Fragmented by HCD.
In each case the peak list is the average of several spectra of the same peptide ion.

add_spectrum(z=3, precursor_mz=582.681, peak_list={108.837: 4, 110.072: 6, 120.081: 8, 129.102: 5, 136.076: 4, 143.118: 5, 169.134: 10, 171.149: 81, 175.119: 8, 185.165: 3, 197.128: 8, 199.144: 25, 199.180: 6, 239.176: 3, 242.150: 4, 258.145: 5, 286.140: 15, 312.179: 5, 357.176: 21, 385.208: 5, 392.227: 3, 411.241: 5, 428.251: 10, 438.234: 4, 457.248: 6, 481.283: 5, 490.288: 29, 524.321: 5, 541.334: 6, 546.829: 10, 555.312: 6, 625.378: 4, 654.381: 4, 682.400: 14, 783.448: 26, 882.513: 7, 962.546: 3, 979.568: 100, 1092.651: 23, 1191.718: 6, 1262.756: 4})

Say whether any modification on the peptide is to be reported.
Yes, modified as follows: deamidation on N3.

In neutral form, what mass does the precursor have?
Taking the proton mass 1.00728 off the m/z and then multiplying by 3 gives 1745.021 Da.

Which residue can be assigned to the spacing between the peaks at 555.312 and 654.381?
For a gap of 99.069, the match is valine (V), with residue mass 99.068.

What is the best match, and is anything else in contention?
VVN(+0.98)GIAVLPVTGTLVHR 0.99

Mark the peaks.
y9 at 979.568, a2 at 171.149, y9(2+) at 490.288, y7 at 783.448, b2 at 199.144, y10 at 1092.651, N(+0.98)GIA internal at 357.176, N(+0.98)GI internal at 286.140, y6 at 682.400, y10(2+) at 546.829, PV-CO internal at 169.134, y1 at 175.119, PV internal at 197.128, y8 at 882.513, y11 at 1191.718, b6 at 555.312, imm H at 110.072, VN(+0.98)GI internal at 385.208, y3 at 411.241, VTG internal at 258.145, y2 at 312.179, y9-H2O(2+) at 481.283, GIA internal at 242.150, b7 at 654.381, y12 at 1262.756, y5 at 625.378, y9-NH3 at 962.546, y7(2+) at 392.227

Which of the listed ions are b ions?
b2, b6 and b7.

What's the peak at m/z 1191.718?
Ion y11 is the peak at m/z 1191.718: the last 11 residues (VLPVTGTLVHR), charge 1+.

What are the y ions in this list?
y1, y2, y3, y5, y6, y7, y8, y9, y10, y11 and y12.